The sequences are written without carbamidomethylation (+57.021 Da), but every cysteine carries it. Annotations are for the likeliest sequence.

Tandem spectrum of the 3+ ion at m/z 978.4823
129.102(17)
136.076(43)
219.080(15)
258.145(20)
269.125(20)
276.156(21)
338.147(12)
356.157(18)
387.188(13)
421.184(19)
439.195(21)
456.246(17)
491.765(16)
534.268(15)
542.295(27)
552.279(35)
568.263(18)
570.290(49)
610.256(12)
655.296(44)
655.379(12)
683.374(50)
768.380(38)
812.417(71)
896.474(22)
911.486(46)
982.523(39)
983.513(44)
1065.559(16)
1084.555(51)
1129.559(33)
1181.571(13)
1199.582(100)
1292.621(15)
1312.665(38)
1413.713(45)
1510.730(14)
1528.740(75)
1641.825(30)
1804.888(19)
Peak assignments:
y2	276.156
y4	568.263
y5	655.296
y6	768.380
y7	896.474
y8	983.513
y9	1084.555
y10	1199.582
y11	1312.665
y12	1413.713
y13	1528.740
y14	1641.825
y15	1804.888
b4	269.125
b5	356.157
b7	570.290
b8	683.374
b9	812.417
b10	911.486
b11	982.523
b12	1129.559
b13	1292.621
y1-H2O	129.102
y2-H2O	258.145
y3-H2O	387.188
y9-NH3 2+	534.268
y10-H2O	1181.571
y13-H2O	1510.730
b5-H2O	338.147
b6-H2O	439.195
b7-H2O	552.279
b12-CH4SO	1065.559
a7	542.295
a8	655.379
internal AM(+15.99)	219.080
immonium Y	136.076
Matches:
  PGGGSTLIEVAM(+15.99)YLDTIDTSKLSYEEK (confidence 99%)
Mods: oxidation on M12 | Elemental formula: C128H205N29O47S | Precursor mass error: -0.4 ppm | Backbone bonds with an ion: 20 of 26 | Neutral mass: 2932.425 Da | Order taken from the database: P1-G4, T6-L7, Y24-E25, E26-K27

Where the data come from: Sample origin: Borreliella burgdorferi.